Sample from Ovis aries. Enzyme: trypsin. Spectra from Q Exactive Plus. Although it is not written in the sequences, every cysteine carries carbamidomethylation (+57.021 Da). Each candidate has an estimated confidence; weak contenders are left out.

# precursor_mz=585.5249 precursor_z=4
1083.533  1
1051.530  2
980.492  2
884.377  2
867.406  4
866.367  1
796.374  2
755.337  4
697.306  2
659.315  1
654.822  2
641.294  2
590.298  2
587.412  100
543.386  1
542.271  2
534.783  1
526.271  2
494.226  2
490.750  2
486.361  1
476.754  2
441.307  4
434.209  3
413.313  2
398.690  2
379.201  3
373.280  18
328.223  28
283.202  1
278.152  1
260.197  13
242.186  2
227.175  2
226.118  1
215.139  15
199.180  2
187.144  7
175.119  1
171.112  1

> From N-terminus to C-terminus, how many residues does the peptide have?
20 amino acid residues.

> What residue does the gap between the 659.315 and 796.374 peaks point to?
With a residue mass of 137.059, histidine (H) matches the gap of 137.059.

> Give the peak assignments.
171.112 is b2, 278.152 is y2, 379.201 is y3, 398.690 is b7 2+, 434.209 is b8 2+, 490.750 is b9 2+, 494.226 is y4, 526.271 is b10 2+, 590.298 is b11 2+, 641.294 is y5, 654.822 is b12 2+, 659.315 is b6, 755.337 is y6, 796.374 is b7, 866.367 is y7-H2O, 867.406 is b8, 884.377 is y7, 980.492 is b9, 1051.530 is b10

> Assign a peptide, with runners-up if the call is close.
AVTSHYHAIAQEFENFDTMK - confident, 99%

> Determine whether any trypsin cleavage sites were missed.
Count: 0.

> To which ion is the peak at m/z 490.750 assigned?
m/z 490.750 = b9 2+; the first 9 residues (AVTSHYHAI), charge 2+.